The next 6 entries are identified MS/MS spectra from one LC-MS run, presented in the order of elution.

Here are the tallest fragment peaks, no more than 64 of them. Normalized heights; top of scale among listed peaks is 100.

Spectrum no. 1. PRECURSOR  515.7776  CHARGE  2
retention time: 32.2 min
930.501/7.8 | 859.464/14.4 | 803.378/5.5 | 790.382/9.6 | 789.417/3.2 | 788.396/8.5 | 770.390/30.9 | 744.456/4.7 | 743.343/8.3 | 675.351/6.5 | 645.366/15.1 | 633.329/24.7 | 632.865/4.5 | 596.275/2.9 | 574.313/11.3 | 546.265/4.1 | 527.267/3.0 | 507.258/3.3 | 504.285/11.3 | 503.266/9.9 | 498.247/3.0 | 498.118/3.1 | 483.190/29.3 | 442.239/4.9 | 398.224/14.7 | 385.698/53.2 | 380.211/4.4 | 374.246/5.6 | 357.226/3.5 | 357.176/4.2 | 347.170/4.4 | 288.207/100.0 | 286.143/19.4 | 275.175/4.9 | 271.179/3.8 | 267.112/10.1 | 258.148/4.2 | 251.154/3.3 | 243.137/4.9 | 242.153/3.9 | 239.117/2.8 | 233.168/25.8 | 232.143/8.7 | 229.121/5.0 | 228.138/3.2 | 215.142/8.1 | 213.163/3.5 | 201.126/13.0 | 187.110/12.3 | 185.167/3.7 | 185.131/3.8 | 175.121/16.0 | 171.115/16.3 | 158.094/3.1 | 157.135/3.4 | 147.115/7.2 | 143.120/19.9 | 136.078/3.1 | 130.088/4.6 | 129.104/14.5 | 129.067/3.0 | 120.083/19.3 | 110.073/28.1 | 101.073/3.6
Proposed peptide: FIHETDIR (confidence 0.99)
Identified fragments:
930.501/7.8 unassigned | 859.464/14.4 unassigned | 803.378/5.5 unassigned | 790.382/9.6 unassigned | 789.417/3.2 unassigned | 788.396/8.5 unassigned | 770.390/30.9 y6 | 744.456/4.7 unassigned | 743.343/8.3 b6 | 675.351/6.5 unassigned | 645.366/15.1 unassigned | 633.329/24.7 y5 | 632.865/4.5 unassigned | 596.275/2.9 unassigned | 574.313/11.3 unassigned | 546.265/4.1 unassigned | 527.267/3.0 b4 | 507.258/3.3 prec-NH3^2 | 504.285/11.3 y4 | 503.266/9.9 unassigned | 498.247/3.0 unassigned | 498.118/3.1 unassigned | 483.190/29.3 internal HETD | 442.239/4.9 y7^2 | 398.224/14.7 b3 | 385.698/53.2 y6^2 | 380.211/4.4 b3-H2O | 374.246/5.6 unassigned | 357.226/3.5 unassigned | 357.176/4.2 unassigned | 347.170/4.4 unassigned | 288.207/100.0 y2 | 286.143/19.4 unassigned | 275.175/4.9 unassigned | 271.179/3.8 y2-NH3 | 267.112/10.1 internal HE | 258.148/4.2 unassigned | 251.154/3.3 internal IH | 243.137/4.9 unassigned | 242.153/3.9 unassigned | 239.117/2.8 internal HE-CO | 233.168/25.8 a2 | 232.143/8.7 unassigned | 229.121/5.0 internal DI | 228.138/3.2 unassigned | 215.142/8.1 unassigned | 213.163/3.5 unassigned | 201.126/13.0 internal DI-CO | 187.110/12.3 unassigned | 185.167/3.7 unassigned | 185.131/3.8 unassigned | 175.121/16.0 y1 | 171.115/16.3 unassigned | 158.094/3.1 y1-NH3 | 157.135/3.4 unassigned | 147.115/7.2 unassigned | 143.120/19.9 unassigned | 136.078/3.1 unassigned | 130.088/4.6 unassigned | 129.104/14.5 unassigned | 129.067/3.0 unassigned | 120.083/19.3 Imm-F | 110.073/28.1 Imm-H | 101.073/3.6 unassigned
Apparently also in the isolation window: VADVAAEVQK (2+, m/z 515.29): y1 147.115, b2 171.115, y2 275.175, b3 286.143, y3 374.246, y6 645.366, y8 859.464, y9 930.501

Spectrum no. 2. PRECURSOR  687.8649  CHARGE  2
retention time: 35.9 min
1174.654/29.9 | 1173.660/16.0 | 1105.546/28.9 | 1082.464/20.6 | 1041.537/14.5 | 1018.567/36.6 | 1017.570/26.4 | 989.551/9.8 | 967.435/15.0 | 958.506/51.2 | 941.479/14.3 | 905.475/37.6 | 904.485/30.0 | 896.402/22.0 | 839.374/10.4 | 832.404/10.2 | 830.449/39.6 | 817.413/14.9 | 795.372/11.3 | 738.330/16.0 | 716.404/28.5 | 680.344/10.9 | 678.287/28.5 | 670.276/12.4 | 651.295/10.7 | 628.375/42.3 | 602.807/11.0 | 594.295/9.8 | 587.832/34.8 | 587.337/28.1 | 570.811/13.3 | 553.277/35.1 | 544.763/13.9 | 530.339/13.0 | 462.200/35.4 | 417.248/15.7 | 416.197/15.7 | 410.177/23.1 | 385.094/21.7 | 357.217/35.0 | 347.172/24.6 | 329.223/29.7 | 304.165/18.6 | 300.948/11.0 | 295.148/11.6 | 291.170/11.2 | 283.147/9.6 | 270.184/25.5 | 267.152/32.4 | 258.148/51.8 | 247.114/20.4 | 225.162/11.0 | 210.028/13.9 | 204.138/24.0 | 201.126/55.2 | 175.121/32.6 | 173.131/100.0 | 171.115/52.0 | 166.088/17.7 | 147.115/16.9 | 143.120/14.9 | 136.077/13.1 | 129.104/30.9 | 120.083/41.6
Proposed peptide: VAVM(ox)QNGEIIER (confidence 0.99)
Identified fragments:
1174.654/29.9 unassigned | 1173.660/16.0 unassigned | 1105.546/28.9 y9 | 1082.464/20.6 unassigned | 1041.537/14.5 unassigned | 1018.567/36.6 unassigned | 1017.570/26.4 unassigned | 989.551/9.8 unassigned | 967.435/15.0 unassigned | 958.506/51.2 y8 | 941.479/14.3 y8-NH3 | 905.475/37.6 unassigned | 904.485/30.0 unassigned | 896.402/22.0 unassigned | 839.374/10.4 unassigned | 832.404/10.2 unassigned | 830.449/39.6 y7 | 817.413/14.9 unassigned | 795.372/11.3 unassigned | 738.330/16.0 unassigned | 716.404/28.5 y6 | 680.344/10.9 unassigned | 678.287/28.5 unassigned | 670.276/12.4 unassigned | 651.295/10.7 unassigned | 628.375/42.3 unassigned | 602.807/11.0 y10^2 | 594.295/9.8 y10-NH3^2 | 587.832/34.8 unassigned | 587.337/28.1 unassigned | 570.811/13.3 y10-CH4SO^2 | 553.277/35.1 y9^2 | 544.763/13.9 y9-NH3^2 | 530.339/13.0 y4 | 462.200/35.4 unassigned | 417.248/15.7 y3 | 416.197/15.7 unassigned | 410.177/23.1 unassigned | 385.094/21.7 unassigned | 357.217/35.0 unassigned | 347.172/24.6 unassigned | 329.223/29.7 unassigned | 304.165/18.6 y2 | 300.948/11.0 unassigned | 295.148/11.6 unassigned | 291.170/11.2 unassigned | 283.147/9.6 unassigned | 270.184/25.5 b3 | 267.152/32.4 unassigned | 258.148/51.8 unassigned | 247.114/20.4 unassigned | 225.162/11.0 unassigned | 210.028/13.9 unassigned | 204.138/24.0 unassigned | 201.126/55.2 unassigned | 175.121/32.6 y1 | 173.131/100.0 unassigned | 171.115/52.0 b2 | 166.088/17.7 unassigned | 147.115/16.9 unassigned | 143.120/14.9 a2 | 136.077/13.1 unassigned | 129.104/30.9 unassigned | 120.083/41.6 unassigned
Apparently also in the isolation window: FFDAGTSGGM(ox)SGAR (2+, m/z 688.81): b2 295.148, b3 410.177, y7 651.295, y8 738.330, y9 839.374, y10 896.402, y11 967.435, y12 1082.464

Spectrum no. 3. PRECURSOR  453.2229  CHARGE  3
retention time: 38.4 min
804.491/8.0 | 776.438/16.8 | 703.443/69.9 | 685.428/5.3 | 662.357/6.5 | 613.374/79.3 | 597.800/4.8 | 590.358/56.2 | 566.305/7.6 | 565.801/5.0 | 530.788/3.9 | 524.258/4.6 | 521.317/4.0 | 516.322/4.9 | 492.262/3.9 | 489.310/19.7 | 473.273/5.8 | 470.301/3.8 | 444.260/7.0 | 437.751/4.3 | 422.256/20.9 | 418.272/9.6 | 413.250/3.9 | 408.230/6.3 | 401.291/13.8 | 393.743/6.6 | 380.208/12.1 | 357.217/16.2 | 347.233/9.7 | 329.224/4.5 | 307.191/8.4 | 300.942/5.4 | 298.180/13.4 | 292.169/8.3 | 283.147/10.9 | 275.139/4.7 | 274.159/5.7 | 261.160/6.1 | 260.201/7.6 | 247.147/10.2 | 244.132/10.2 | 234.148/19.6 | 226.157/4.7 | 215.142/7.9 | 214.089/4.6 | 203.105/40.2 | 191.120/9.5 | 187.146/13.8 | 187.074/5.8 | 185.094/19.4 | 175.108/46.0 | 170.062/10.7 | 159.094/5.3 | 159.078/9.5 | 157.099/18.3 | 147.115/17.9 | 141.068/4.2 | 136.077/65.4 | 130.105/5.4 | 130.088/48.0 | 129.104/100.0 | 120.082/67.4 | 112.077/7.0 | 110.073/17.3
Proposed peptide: YFM(ox)NQHLFNK (confidence 0.99)
Identified fragments:
804.491/8.0 unassigned | 776.438/16.8 unassigned | 703.443/69.9 unassigned | 685.428/5.3 unassigned | 662.357/6.5 unassigned | 613.374/79.3 unassigned | 597.800/4.8 y9^2 | 590.358/56.2 unassigned | 566.305/7.6 unassigned | 565.801/5.0 y9-CH4SO^2 | 530.788/3.9 unassigned | 524.258/4.6 y8^2 | 521.317/4.0 y4 | 516.322/4.9 unassigned | 492.262/3.9 y8-CH4SO^2 | 489.310/19.7 unassigned | 473.273/5.8 unassigned | 470.301/3.8 unassigned | 444.260/7.0 unassigned | 437.751/4.3 unassigned | 422.256/20.9 unassigned | 418.272/9.6 unassigned | 413.250/3.9 unassigned | 408.230/6.3 y3 | 401.291/13.8 unassigned | 393.743/6.6 unassigned | 380.208/12.1 unassigned | 357.217/16.2 unassigned | 347.233/9.7 unassigned | 329.224/4.5 unassigned | 307.191/8.4 unassigned | 300.942/5.4 unassigned | 298.180/13.4 unassigned | 292.169/8.3 unassigned | 283.147/10.9 a2 | 275.139/4.7 unassigned | 274.159/5.7 unassigned | 261.160/6.1 y2 | 260.201/7.6 unassigned | 247.147/10.2 unassigned | 244.132/10.2 y2-NH3 | 234.148/19.6 unassigned | 226.157/4.7 unassigned | 215.142/7.9 unassigned | 214.089/4.6 unassigned | 203.105/40.2 unassigned | 191.120/9.5 unassigned | 187.146/13.8 unassigned | 187.074/5.8 unassigned | 185.094/19.4 unassigned | 175.108/46.0 unassigned | 170.062/10.7 unassigned | 159.094/5.3 unassigned | 159.078/9.5 unassigned | 157.099/18.3 unassigned | 147.115/17.9 y1 | 141.068/4.2 unassigned | 136.077/65.4 Imm-Y | 130.105/5.4 unassigned | 130.088/48.0 y1-NH3 | 129.104/100.0 y1-H2O | 120.082/67.4 Imm-F | 112.077/7.0 unassigned | 110.073/17.3 Imm-H
Apparently also in the isolation window: TTLTAAISK (2+, m/z 453.27): b2 203.105, y2 234.148, y3 347.233, y4 418.272, y5 489.310, y6 590.358, y7 703.443, y8 804.491

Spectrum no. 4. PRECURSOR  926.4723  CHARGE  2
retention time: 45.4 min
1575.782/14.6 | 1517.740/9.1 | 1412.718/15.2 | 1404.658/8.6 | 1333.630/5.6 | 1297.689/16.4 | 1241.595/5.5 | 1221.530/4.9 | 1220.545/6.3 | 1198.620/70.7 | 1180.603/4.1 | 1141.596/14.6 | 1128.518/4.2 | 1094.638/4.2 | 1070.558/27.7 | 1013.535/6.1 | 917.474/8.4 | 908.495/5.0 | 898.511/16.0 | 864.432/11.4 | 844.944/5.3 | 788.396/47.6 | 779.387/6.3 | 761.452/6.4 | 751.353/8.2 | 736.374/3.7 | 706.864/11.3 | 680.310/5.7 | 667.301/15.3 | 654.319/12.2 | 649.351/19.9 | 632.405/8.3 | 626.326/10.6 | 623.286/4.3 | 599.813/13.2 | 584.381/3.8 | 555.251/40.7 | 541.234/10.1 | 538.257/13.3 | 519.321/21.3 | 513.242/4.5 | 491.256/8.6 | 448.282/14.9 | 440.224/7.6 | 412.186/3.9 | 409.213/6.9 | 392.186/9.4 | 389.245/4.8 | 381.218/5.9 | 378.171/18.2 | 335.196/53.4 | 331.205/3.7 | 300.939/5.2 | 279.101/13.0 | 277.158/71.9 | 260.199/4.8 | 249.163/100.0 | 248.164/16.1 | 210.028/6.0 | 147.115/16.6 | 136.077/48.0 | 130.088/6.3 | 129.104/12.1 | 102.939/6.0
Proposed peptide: YIYDVGAGDHEIAISTK (confidence 0.99)
Identified fragments:
1575.782/14.6 y15 | 1517.740/9.1 b14 | 1412.718/15.2 y14 | 1404.658/8.6 b13 | 1333.630/5.6 b12 | 1297.689/16.4 y13 | 1241.595/5.5 unassigned | 1221.530/4.9 unassigned | 1220.545/6.3 b11 | 1198.620/70.7 y12 | 1180.603/4.1 y12-H2O | 1141.596/14.6 y11 | 1128.518/4.2 unassigned | 1094.638/4.2 unassigned | 1070.558/27.7 y10 | 1013.535/6.1 y9 | 917.474/8.4 prec-H2O^2 | 908.495/5.0 unassigned | 898.511/16.0 y8 | 864.432/11.4 unassigned | 844.944/5.3 y16^2 | 788.396/47.6 y15^2 | 779.387/6.3 y15-H2O^2 | 761.452/6.4 y7 | 751.353/8.2 unassigned | 736.374/3.7 unassigned | 706.864/11.3 y14^2 | 680.310/5.7 unassigned | 667.301/15.3 unassigned | 654.319/12.2 b5 | 649.351/19.9 y13^2 | 632.405/8.3 y6 | 626.326/10.6 a5 | 623.286/4.3 unassigned | 599.813/13.2 y12^2 | 584.381/3.8 unassigned | 555.251/40.7 b4 | 541.234/10.1 unassigned | 538.257/13.3 unassigned | 519.321/21.3 y5 | 513.242/4.5 unassigned | 491.256/8.6 internal IYDV | 448.282/14.9 y4 | 440.224/7.6 b3 | 412.186/3.9 unassigned | 409.213/6.9 unassigned | 392.186/9.4 internal IYD | 389.245/4.8 unassigned | 381.218/5.9 unassigned | 378.171/18.2 internal YDV | 335.196/53.4 y3 | 331.205/3.7 unassigned | 300.939/5.2 unassigned | 279.101/13.0 internal YD | 277.158/71.9 b2 | 260.199/4.8 unassigned | 249.163/100.0 a2 | 248.164/16.1 y2 | 210.028/6.0 unassigned | 147.115/16.6 y1 | 136.077/48.0 Imm-Y | 130.088/6.3 y1-NH3 | 129.104/12.1 y1-H2O | 102.939/6.0 unassigned

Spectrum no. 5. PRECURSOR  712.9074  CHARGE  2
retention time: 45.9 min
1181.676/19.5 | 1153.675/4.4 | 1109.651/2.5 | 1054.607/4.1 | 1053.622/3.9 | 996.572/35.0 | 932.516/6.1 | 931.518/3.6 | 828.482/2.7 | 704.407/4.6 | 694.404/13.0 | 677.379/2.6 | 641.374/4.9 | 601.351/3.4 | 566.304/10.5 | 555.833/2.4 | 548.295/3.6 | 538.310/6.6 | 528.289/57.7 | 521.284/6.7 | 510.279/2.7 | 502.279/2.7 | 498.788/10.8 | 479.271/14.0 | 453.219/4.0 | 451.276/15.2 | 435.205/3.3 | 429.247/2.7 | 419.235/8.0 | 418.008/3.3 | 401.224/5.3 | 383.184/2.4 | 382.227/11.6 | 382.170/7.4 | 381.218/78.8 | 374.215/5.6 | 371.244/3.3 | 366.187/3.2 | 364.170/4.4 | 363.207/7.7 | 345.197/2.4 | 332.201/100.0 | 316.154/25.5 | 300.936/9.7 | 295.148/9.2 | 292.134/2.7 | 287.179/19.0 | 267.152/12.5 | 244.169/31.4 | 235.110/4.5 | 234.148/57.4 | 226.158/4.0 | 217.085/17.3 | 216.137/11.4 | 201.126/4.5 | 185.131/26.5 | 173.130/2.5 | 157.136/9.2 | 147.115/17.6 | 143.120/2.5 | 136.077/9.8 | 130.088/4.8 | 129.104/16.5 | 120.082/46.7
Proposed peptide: SEVLPANLVQAQR (confidence 0.90)
Identified fragments:
1181.676/19.5 unassigned | 1153.675/4.4 unassigned | 1109.651/2.5 y10 | 1054.607/4.1 unassigned | 1053.622/3.9 unassigned | 996.572/35.0 y9 | 932.516/6.1 unassigned | 931.518/3.6 unassigned | 828.482/2.7 y7 | 704.407/4.6 unassigned | 694.404/13.0 unassigned | 677.379/2.6 unassigned | 641.374/4.9 unassigned | 601.351/3.4 y5 | 566.304/10.5 unassigned | 555.833/2.4 unassigned | 548.295/3.6 unassigned | 538.310/6.6 unassigned | 528.289/57.7 unassigned | 521.284/6.7 unassigned | 510.279/2.7 unassigned | 502.279/2.7 y4 | 498.788/10.8 y9^2 | 479.271/14.0 unassigned | 453.219/4.0 unassigned | 451.276/15.2 unassigned | 435.205/3.3 unassigned | 429.247/2.7 unassigned | 419.235/8.0 unassigned | 418.008/3.3 unassigned | 401.224/5.3 unassigned | 383.184/2.4 unassigned | 382.227/11.6 unassigned | 382.170/7.4 unassigned | 381.218/78.8 unassigned | 374.215/5.6 y3 | 371.244/3.3 unassigned | 366.187/3.2 unassigned | 364.170/4.4 unassigned | 363.207/7.7 unassigned | 345.197/2.4 unassigned | 332.201/100.0 unassigned | 316.154/25.5 b3 | 300.936/9.7 unassigned | 295.148/9.2 unassigned | 292.134/2.7 unassigned | 287.179/19.0 unassigned | 267.152/12.5 unassigned | 244.169/31.4 unassigned | 235.110/4.5 unassigned | 234.148/57.4 unassigned | 226.158/4.0 unassigned | 217.085/17.3 b2 | 216.137/11.4 unassigned | 201.126/4.5 unassigned | 185.131/26.5 unassigned | 173.130/2.5 unassigned | 157.136/9.2 unassigned | 147.115/17.6 unassigned | 143.120/2.5 unassigned | 136.077/9.8 unassigned | 130.088/4.8 unassigned | 129.104/16.5 unassigned | 120.082/46.7 unassigned

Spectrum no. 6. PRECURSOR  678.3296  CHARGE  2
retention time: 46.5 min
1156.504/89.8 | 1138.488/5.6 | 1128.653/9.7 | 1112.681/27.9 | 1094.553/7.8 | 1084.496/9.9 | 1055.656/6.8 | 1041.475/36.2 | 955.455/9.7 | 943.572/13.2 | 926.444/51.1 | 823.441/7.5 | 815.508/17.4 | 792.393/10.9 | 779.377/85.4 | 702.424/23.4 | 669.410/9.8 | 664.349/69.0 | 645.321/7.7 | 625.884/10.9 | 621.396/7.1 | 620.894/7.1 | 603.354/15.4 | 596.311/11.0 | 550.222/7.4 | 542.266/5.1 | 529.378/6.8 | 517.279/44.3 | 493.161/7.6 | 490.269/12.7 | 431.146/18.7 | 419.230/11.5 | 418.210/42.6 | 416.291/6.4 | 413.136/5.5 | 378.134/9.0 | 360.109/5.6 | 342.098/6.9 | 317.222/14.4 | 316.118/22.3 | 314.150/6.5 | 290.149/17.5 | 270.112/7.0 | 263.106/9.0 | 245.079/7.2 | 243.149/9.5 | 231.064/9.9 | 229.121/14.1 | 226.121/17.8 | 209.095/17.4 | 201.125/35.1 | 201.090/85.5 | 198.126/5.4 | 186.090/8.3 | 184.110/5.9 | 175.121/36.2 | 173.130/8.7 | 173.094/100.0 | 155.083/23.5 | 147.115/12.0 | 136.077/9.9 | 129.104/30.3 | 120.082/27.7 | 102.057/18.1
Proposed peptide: TGIEYFAFHDR (confidence 0.90)
Identified fragments:
1156.504/89.8 unassigned | 1138.488/5.6 unassigned | 1128.653/9.7 unassigned | 1112.681/27.9 unassigned | 1094.553/7.8 unassigned | 1084.496/9.9 y8 | 1055.656/6.8 unassigned | 1041.475/36.2 unassigned | 955.455/9.7 y7 | 943.572/13.2 unassigned | 926.444/51.1 unassigned | 823.441/7.5 unassigned | 815.508/17.4 unassigned | 792.393/10.9 y6 | 779.377/85.4 unassigned | 702.424/23.4 unassigned | 669.410/9.8 unassigned | 664.349/69.0 unassigned | 645.321/7.7 y5 | 625.884/10.9 unassigned | 621.396/7.1 unassigned | 620.894/7.1 unassigned | 603.354/15.4 unassigned | 596.311/11.0 unassigned | 550.222/7.4 unassigned | 542.266/5.1 unassigned | 529.378/6.8 unassigned | 517.279/44.3 unassigned | 493.161/7.6 unassigned | 490.269/12.7 unassigned | 431.146/18.7 unassigned | 419.230/11.5 unassigned | 418.210/42.6 unassigned | 416.291/6.4 unassigned | 413.136/5.5 unassigned | 378.134/9.0 unassigned | 360.109/5.6 unassigned | 342.098/6.9 unassigned | 317.222/14.4 unassigned | 316.118/22.3 unassigned | 314.150/6.5 unassigned | 290.149/17.5 y2 | 270.112/7.0 unassigned | 263.106/9.0 unassigned | 245.079/7.2 unassigned | 243.149/9.5 unassigned | 231.064/9.9 unassigned | 229.121/14.1 unassigned | 226.121/17.8 unassigned | 209.095/17.4 unassigned | 201.125/35.1 unassigned | 201.090/85.5 unassigned | 198.126/5.4 unassigned | 186.090/8.3 unassigned | 184.110/5.9 unassigned | 175.121/36.2 y1 | 173.130/8.7 unassigned | 173.094/100.0 unassigned | 155.083/23.5 unassigned | 147.115/12.0 unassigned | 136.077/9.9 Imm-Y | 129.104/30.3 unassigned | 120.082/27.7 Imm-F | 102.057/18.1 Imm-E
Apparently also in the isolation window: DIGQQIVLAGSAGK (2+, m/z 678.89): y1 147.115, b2 229.121, y5 419.230, y6 490.269, b5 542.266, y7 603.354, y8 702.424, y9 815.508, y10 943.572, y12 1128.653

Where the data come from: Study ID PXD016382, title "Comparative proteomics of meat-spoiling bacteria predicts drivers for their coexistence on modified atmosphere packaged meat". Conditions of this sample: material: bacterial cells; medium: meat simulation medium; time: exponential growth phase. Digestion of the proteins employed trypsin. How were the spectra acquired? On Q Exactive HF-X, using HCD.